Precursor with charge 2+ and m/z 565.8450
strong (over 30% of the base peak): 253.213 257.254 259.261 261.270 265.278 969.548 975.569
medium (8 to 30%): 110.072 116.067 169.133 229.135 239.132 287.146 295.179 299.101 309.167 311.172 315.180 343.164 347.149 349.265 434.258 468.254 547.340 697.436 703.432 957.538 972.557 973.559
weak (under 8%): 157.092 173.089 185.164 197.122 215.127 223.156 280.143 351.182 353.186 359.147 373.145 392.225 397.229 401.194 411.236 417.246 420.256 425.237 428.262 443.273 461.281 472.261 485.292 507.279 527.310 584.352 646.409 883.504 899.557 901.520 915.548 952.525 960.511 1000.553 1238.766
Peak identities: 428.262: y(4)+, 584.352: y(6)+, 697.436: y(7)+, 434.258: b(1)+, 547.340: b(2)+, 646.409: b(3)+, 703.432: b(4)+, 899.557: b(6)+, 411.236: y(4)-NH3+, 468.254: y(5)-NH3+
Best hit: (+304.21)-ELVGPVGR (high, 90%)
Elemental formula: C44[13C]7H88N12[15N]2O14; Error: -2.3 ppm; Intensity explained: 7%; Bond coverage: 5 of 7; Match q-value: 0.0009; Species: Cricetulus griseus; Neutral mass: 1129.675 Da; Residues whose order the peaks leave open: P5-V6, G7-R8

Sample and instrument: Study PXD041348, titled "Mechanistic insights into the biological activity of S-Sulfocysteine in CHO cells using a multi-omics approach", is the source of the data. Organism(s): Cricetulus griseus. Sample details: run type: fraction series; strain: CHO-K1 GS; material: cells; extract: tryptic peptides, high pH reversed-phase fraction; fraction: fraction 2. Enzyme used for proteolysis: trypsin. The data come from timsTOF Pro.